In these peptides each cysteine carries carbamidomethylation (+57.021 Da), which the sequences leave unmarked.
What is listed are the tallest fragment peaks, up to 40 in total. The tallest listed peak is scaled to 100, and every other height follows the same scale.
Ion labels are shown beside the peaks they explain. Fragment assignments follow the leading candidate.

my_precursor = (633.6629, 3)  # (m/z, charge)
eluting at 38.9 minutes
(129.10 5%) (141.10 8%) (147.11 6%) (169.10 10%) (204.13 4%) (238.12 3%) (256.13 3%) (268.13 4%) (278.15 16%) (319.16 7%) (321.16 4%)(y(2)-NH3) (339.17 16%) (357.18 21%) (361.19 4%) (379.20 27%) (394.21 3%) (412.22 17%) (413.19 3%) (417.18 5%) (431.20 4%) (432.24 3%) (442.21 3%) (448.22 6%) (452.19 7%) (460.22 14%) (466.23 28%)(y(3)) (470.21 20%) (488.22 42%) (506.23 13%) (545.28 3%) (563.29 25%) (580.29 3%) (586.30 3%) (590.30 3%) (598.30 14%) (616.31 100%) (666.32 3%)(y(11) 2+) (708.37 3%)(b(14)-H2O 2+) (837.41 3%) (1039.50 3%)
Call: QVIAGVGTLEQEHAQYR (60%)
Measured neutral mass: 1897.967 Da

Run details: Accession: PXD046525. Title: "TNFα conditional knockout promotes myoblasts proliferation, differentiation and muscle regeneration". The sample was taken from Mus musculus. Conditions of this sample: material: primary myoblasts; genotype: floxed control (Tnf flox); time: 2 days differentiation; extract: cytoplasmic protein fraction. Proteins were cut into peptides with trypsin. Precursors were fragmented using HCD; instrument: Orbitrap Exploris 480.